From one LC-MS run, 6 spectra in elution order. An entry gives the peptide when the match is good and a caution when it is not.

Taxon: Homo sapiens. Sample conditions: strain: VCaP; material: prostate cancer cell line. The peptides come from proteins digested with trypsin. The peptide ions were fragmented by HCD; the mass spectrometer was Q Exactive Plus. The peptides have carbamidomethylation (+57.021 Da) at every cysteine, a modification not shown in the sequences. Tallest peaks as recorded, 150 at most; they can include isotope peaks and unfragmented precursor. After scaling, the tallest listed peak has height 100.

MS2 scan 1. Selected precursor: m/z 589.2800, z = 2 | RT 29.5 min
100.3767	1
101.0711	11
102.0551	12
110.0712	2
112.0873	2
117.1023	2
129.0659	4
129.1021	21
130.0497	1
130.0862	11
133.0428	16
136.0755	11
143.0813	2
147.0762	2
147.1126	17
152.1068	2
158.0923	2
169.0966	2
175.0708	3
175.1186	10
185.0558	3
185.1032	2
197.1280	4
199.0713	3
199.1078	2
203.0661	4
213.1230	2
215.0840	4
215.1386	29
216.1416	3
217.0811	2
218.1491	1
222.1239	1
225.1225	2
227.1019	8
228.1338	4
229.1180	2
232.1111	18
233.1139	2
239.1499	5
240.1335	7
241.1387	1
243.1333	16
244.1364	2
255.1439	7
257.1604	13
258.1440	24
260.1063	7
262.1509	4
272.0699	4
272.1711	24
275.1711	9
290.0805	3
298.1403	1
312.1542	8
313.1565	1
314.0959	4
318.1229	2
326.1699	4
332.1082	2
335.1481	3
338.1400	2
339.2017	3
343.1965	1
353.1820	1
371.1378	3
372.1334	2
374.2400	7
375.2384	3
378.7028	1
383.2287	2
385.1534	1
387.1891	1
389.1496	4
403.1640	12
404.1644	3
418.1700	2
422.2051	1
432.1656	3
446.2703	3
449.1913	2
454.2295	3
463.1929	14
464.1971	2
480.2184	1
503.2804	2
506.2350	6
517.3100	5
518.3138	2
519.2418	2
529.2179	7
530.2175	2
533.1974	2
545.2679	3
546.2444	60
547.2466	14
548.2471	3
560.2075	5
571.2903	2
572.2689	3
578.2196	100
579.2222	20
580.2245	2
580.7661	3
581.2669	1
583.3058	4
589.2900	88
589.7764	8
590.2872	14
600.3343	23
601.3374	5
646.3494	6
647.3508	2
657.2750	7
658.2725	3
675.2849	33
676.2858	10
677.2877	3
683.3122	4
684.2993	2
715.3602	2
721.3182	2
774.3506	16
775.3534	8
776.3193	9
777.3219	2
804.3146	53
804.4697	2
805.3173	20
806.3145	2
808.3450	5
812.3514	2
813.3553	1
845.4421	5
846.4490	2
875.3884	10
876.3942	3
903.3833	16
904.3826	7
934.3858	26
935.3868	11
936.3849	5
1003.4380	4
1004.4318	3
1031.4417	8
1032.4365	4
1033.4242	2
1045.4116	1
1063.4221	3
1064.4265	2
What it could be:
* (fo)-RYDDPEVQK (prob. 0.80)
Annotation: 101.0711 Imm-Q | 102.0551 Imm-E | 112.0873 Imm-R-17 | 129.1021 y(1)-18 | 130.0862 y(1)-17 | 136.0755 Imm-Y | 147.1126 y(1) | 185.1032 b(1) | 199.1078 int(PE-28) | 227.1019 int(PE) | 228.1338 int(VQ) | 229.1180 int(EV) | 257.1604 y(2)-18 | 258.1440 y(2)-17 | 275.1711 y(2) | 326.1699 int(PEV) | 338.1400 b(5)(2+) | 374.2400 y(3) | 454.2295 int(PEVQ) | 463.1929 b(3) | 464.1971 b(3) M+1 | 503.2804 y(4) | 560.2075 b(4)-18 | 578.2196 b(4) | 579.2222 b(4) M+1 | 580.2245 b(4) M+2 | 580.7661 p-17(2+) | 581.2669 p-17(2+) M+1 | 583.3058 y(5)-17 | 600.3343 y(5) | 601.3374 y(5) M+1 | 715.3602 y(6) | 776.3193 a(6) | 777.3219 a(6) M+1 | 804.3146 b(6) | 805.3173 b(6) M+1 | 806.3145 b(6) M+2 | 875.3884 a(7) | 876.3942 a(7) M+1 | 903.3833 b(7) | 904.3826 b(7) M+1 | 1031.4417 b(8) | 1032.4365 b(8) M+1

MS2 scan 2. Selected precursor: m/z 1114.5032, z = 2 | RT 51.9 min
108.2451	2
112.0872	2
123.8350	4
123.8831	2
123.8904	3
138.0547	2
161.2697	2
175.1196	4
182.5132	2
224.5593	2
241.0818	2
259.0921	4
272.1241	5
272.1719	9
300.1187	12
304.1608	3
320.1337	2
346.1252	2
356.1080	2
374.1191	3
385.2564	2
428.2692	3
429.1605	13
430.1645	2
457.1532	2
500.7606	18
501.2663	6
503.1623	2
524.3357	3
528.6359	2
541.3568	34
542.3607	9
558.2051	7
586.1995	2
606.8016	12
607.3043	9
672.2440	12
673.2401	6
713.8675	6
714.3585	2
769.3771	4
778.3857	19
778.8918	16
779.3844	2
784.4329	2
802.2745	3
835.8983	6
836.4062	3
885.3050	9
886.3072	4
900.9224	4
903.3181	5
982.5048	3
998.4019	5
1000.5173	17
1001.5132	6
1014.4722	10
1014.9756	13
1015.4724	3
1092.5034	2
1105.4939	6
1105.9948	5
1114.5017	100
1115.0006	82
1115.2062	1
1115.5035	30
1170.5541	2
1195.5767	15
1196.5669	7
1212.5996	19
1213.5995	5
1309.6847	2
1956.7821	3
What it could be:
* (fo)-GDVEEDETIPDSEQDIRPR (prob. 0.85)
Molecular formula: C90H142N26O40; Organism: Homo sapiens
Annotation: 112.0872 Imm-R-17 | 175.1196 y(1) | 241.0818 int(EE-18) | 259.0921 int(EE) | 272.1241 a(3) | 272.1719 y(2) | 300.1187 b(3) | 346.1252 int(DET) | 356.1080 int(EED-18) | 374.1191 int(EED) | 428.2692 y(3) | 429.1605 b(4) | 430.1645 b(4) M+1 | 503.1623 int(EEDE) | 524.3357 y(4)-17 | 541.3568 y(4) | 542.3607 y(4) M+1 | 558.2051 b(5) | 606.8016 y(10)(2+) | 607.3043 y(10)(2+) M+1 | 672.2440 int(PDSEQD) | 713.8675 y(12)(2+) | 769.3771 y(13)-18(2+) | 778.3857 y(13)(2+) | 778.8918 y(13)(2+) M+1 | 784.4329 y(6) | 802.2745 b(7) | 835.8983 y(14)(2+) | 836.4062 y(14)(2+) M+1 | 885.3050 b(8)-18 | 886.3072 b(8)-18 M+1 | 903.3181 b(8) | 982.5048 y(8)-18 | 998.4019 b(9)-18 | 1000.5173 y(8) | 1001.5132 y(8) M+1 | 1014.4722 y(17)(2+) | 1014.9756 y(17)(2+) M+1 | 1015.4724 y(17)(2+) M+2 | 1105.4939 p-18(2+) | 1105.9948 p-18(2+) M+1 | 1114.5017 p(2+) | 1115.0006 p(2+) M+1 | 1115.5035 p(2+) M+2 | 1195.5767 y(10)-17 | 1212.5996 y(10) | 1213.5995 y(10) M+1

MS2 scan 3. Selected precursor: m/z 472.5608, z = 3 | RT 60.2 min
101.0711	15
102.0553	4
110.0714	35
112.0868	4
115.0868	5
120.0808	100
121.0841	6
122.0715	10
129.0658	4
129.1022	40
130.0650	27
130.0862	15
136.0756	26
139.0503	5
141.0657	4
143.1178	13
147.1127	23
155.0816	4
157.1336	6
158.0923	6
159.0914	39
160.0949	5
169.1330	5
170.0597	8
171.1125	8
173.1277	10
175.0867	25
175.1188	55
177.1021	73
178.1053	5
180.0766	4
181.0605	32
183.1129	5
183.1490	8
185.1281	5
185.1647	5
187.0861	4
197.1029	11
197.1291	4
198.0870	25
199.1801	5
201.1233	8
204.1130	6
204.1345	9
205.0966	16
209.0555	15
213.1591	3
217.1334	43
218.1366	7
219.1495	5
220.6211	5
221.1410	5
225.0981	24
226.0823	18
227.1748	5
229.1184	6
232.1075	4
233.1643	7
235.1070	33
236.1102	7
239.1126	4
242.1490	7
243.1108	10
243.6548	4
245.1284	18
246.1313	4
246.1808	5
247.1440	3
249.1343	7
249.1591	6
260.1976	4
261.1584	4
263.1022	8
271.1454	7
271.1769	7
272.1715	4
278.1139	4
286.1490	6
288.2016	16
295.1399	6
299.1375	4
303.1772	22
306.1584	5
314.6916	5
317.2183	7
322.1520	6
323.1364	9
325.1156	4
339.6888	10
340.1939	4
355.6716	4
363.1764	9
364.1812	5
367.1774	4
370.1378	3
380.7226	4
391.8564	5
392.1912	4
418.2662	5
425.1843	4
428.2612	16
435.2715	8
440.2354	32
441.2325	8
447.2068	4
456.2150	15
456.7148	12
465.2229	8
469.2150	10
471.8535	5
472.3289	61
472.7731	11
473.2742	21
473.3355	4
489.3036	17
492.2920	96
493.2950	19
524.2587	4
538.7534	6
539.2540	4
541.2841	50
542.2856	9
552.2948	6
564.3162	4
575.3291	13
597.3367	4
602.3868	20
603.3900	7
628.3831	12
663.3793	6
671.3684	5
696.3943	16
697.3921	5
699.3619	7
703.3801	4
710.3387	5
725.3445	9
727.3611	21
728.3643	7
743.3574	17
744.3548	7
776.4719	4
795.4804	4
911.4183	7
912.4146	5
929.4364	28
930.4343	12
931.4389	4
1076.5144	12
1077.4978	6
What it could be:
* QNPFW(ox)WTHQR (prob. 0.40)
* QNPFWW(ox)THQR (prob. 0.35)
The peaks do not settle the modification site.
Annotation (top candidate): 101.0711 a(1) | 110.0714 Imm-H | 112.0868 Imm-R-17 | 120.0808 Imm-F | 121.0841 Imm-F M+1 | 158.0923 y(1)-17 | 159.0914 Imm-W | 160.0949 Imm-W M+1 | 175.1188 y(1) | 220.6211 y(3)(2+) | 225.0981 b(2)-18 | 226.0823 b(2)-17 | 243.1108 b(2) | 271.1454 y(4)(2+) | 286.1490 y(2)-17 | 303.1772 y(2) | 322.1520 b(3)-18 | 323.1364 b(3)-17 | 355.6716 y(5)-17(2+) | 391.8564 y(8)(3+) | 392.1912 y(8)(3+) M+1 | 440.2354 y(3) | 456.2150 y(6)-18(2+) | 456.7148 y(6)-18(2+) M+1 | 465.2229 y(6)(2+) | 469.2150 b(4)-18 | 524.2587 y(4)-17 | 538.7534 y(7)(2+) | 539.2540 y(7)(2+) M+1 | 541.2841 y(4) | 542.2856 y(4) M+1 | 710.3387 y(5)-17 | 727.3611 y(5) | 728.3643 y(5) M+1 | 911.4183 y(6)-18 | 912.4146 y(6)-18 M+1 | 929.4364 y(6) | 930.4343 y(6) M+1 | 931.4389 y(6) M+2 | 1076.5144 y(7)

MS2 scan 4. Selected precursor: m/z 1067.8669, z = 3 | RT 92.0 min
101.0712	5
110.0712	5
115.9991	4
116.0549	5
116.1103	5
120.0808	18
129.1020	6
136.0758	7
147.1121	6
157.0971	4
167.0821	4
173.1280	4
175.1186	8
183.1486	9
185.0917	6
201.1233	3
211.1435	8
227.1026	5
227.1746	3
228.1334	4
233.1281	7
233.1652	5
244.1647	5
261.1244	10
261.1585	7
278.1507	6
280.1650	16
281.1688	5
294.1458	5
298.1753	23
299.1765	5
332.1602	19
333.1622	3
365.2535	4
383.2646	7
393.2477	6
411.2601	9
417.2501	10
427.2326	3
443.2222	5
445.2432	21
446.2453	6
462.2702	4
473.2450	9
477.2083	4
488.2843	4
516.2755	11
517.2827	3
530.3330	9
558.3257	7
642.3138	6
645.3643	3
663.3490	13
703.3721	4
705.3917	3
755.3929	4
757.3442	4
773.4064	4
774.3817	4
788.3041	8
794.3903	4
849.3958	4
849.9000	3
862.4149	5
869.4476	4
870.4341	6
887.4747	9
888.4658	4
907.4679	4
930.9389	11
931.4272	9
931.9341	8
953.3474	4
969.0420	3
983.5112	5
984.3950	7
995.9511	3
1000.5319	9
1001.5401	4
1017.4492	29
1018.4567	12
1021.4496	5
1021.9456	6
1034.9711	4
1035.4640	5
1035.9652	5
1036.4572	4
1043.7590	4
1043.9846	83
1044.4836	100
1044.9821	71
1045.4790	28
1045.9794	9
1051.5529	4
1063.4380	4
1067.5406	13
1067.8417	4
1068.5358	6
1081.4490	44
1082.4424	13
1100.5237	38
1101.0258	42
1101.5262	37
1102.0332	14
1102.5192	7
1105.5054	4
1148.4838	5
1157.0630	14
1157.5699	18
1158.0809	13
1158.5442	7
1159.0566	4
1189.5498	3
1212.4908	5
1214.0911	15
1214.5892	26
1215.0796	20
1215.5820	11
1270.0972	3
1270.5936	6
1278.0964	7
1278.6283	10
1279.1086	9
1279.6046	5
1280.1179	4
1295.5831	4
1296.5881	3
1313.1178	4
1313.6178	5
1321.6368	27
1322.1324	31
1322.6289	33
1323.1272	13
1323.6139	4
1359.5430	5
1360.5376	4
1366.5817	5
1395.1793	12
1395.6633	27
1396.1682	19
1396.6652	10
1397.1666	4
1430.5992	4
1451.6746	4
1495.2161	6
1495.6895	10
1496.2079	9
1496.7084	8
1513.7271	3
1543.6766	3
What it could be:
* LPSLFSQNIIPEYGM(ox)FQGMR(me)GGGAFPGGSR (prob. 0.20)
* LPSLFSQNIIPEYGMFQGM(ox)R(me)GGGAFPGGSR (prob. 0.15)
The peaks do not settle the modification site.
Annotation (top candidate): 101.0712 Imm-Q | 120.0808 Imm-F | 136.0758 Imm-Y | 175.1186 y(1) | 183.1486 a(2) | 211.1435 b(2) | 280.1650 b(3)-18 | 281.1688 b(3)-18 M+1 | 298.1753 b(3) | 299.1765 b(3) M+1 | 383.2646 a(4) | 393.2477 b(4)-18 | 411.2601 b(4) | 473.2450 y(5) | 530.3330 a(5) | 558.3257 b(5) | 645.3643 b(6) | 773.4064 b(7) | 862.4149 y(10) | 869.4476 b(8)-18 | 870.4341 b(8)-17 | 887.4747 b(8) | 983.5112 b(9)-17 | 1000.5319 b(9) | 1001.5401 b(9) M+1 | 1270.5936 y(24)-17(2+) | 1279.1086 y(24)(2+) | 1279.6046 y(24)(2+) M+1

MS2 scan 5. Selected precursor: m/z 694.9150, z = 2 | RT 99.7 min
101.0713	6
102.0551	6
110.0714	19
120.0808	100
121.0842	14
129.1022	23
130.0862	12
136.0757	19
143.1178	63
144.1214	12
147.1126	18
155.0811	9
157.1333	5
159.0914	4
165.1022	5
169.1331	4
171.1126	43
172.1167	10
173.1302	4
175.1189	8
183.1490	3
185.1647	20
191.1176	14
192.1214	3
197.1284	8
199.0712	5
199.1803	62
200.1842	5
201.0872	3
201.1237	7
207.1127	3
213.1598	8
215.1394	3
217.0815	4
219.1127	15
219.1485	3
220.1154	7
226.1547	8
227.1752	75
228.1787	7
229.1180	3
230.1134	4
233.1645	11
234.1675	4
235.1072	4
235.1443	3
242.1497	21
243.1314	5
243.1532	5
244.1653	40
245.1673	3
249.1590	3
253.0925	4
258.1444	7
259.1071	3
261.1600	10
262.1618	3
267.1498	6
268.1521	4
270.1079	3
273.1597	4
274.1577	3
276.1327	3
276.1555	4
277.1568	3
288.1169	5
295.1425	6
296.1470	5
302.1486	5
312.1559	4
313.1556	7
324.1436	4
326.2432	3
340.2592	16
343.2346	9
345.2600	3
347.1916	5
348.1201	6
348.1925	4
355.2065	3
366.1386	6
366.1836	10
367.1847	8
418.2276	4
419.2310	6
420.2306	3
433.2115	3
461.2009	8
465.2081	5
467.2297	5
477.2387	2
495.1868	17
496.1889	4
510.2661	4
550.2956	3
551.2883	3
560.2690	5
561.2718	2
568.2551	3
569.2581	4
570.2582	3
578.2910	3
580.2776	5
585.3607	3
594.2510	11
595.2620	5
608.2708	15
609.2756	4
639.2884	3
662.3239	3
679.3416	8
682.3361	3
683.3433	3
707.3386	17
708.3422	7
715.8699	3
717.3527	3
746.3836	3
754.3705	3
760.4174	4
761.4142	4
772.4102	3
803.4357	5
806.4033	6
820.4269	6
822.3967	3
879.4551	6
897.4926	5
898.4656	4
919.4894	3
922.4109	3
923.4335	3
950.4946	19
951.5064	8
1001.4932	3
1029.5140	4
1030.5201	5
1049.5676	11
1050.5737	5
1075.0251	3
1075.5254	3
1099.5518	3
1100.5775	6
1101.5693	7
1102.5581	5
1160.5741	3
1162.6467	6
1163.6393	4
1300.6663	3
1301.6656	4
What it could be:
* LLLVFW(diox)EIVPK (prob. 0.85)
Molecular formula: C70H109N13O16; Organism: Homo sapiens
Annotation: 102.0551 Imm-E | 120.0808 Imm-F | 121.0842 Imm-F M+1 | 129.1022 y(1)-18 | 130.0862 y(1)-17 | 147.1126 y(1) | 159.0914 Imm-W | 199.1803 a(2) | 200.1842 a(2) M+1 | 226.1547 y(2)-18 | 227.1752 b(2) | 228.1787 b(2) M+1 | 244.1653 y(2) | 245.1673 y(2) M+1 | 326.2432 int(LLV) | 340.2592 b(3) | 343.2346 y(3) | 461.2009 int(W(diox)EI) | 495.1868 int(FW(diox)E) | 496.1889 int(FW(diox)E) M+1 | 560.2690 int(W(diox)EIV) | 561.2718 int(W(diox)EIV) M+1 | 585.3607 y(5) | 594.2510 int(VFW(diox)E) | 608.2708 int(FW(diox)EI) | 609.2756 int(FW(diox)EI) M+1 | 803.4357 y(6) | 950.4946 y(7) | 951.5064 y(7) M+1 | 1049.5676 y(8) | 1050.5737 y(8) M+1 | 1162.6467 y(9)

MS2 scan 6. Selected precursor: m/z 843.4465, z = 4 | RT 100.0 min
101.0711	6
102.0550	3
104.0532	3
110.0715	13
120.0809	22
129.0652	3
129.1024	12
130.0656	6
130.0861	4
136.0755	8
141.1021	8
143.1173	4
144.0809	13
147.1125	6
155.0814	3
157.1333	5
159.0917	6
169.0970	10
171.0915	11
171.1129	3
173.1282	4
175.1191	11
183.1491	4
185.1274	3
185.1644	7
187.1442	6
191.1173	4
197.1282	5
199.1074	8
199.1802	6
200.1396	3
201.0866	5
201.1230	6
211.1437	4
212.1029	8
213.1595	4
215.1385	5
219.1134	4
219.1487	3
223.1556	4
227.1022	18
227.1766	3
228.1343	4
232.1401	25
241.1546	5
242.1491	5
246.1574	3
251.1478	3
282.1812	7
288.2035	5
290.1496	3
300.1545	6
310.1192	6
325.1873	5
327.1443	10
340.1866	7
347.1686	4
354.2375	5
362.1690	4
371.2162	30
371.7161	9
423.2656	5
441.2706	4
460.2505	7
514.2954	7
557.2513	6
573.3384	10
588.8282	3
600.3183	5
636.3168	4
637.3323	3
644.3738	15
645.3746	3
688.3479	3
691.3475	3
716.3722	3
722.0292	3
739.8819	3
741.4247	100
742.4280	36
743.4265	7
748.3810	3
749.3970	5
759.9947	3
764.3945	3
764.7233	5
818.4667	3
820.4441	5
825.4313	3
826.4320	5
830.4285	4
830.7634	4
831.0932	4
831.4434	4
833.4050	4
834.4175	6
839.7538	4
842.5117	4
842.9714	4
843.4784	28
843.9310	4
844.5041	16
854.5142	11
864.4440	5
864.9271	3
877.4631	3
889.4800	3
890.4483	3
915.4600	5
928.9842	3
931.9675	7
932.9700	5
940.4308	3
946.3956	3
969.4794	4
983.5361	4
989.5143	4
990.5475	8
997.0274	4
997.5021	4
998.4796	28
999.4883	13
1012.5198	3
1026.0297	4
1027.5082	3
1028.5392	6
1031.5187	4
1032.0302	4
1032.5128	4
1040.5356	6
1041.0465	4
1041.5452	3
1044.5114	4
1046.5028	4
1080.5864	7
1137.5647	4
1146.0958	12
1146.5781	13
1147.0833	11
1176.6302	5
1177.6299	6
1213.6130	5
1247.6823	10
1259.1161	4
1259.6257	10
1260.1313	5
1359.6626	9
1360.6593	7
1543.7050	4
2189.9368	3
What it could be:
* (fo)-VLLSLEHGLWAPNLHFHSPNPEIPALLDGR (prob. 0.80)
Annotation: 102.0550 Imm-E | 110.0715 Imm-H | 120.0809 Imm-F | 141.1021 int(AP-28) | 143.1173 int(GL-28) | 157.1333 int(AL-28) | 159.0917 Imm-W | 169.0970 int(AP) | 171.1129 int(GL) | 173.1282 int(LS-28) | 175.1191 y(1) | 183.1491 int(IP-28) | 185.1274 int(AL) | 199.1074 int(PE-28) | 199.1802 int(LL-28) | 200.1396 int(NL-28) | 201.1230 int(LS) | 211.1437 int(IP) | 212.1029 int(PN) | 213.1595 a(2) | 223.1556 int(LH-28) | 227.1022 int(PE) | 227.1766 int(LL) | 228.1343 int(NL) | 232.1401 y(2) | 241.1546 b(2) | 251.1478 int(LH) | 282.1812 int(IPA) | 325.1873 int(PNL) | 340.1866 int(PEI) | 347.1686 y(3) | 354.2375 b(3) | 371.2162 y(7)(2+) | 371.7161 y(7)(2+) M+1 | 423.2656 b(4)-18 | 441.2706 b(4) | 460.2505 y(4) | 573.3384 y(5) | 588.8282 b(10)(2+) | 644.3738 y(6) | 645.3746 y(6) M+1 | 741.4247 y(7) | 742.4280 y(7) M+1 | 743.4265 y(7) M+2 | 749.3970 y(14)-18(2+) | 764.3945 b(20)(3+) | 764.7233 b(20)(3+) M+1 | 820.4441 b(7) | 839.7538 b(22)(3+) | 854.5142 y(8) | 877.4631 b(8) | 983.5361 y(9) | 990.5475 b(9) | 997.0274 b(17)(2+) | 1031.5187 b(18)-18(2+) | 1040.5356 b(18)(2+) | 1041.0465 b(18)(2+) M+1 | 1041.5452 b(18)(2+) M+2 | 1080.5864 y(10) | 1137.5647 b(20)-17(2+) | 1146.0958 b(20)(2+) | 1176.6302 b(10) | 1177.6299 y(11)-17 | 1247.6823 b(11) | 1259.1161 b(22)(2+) | 1259.6257 b(22)(2+) M+1 | 1260.1313 b(22)(2+) M+2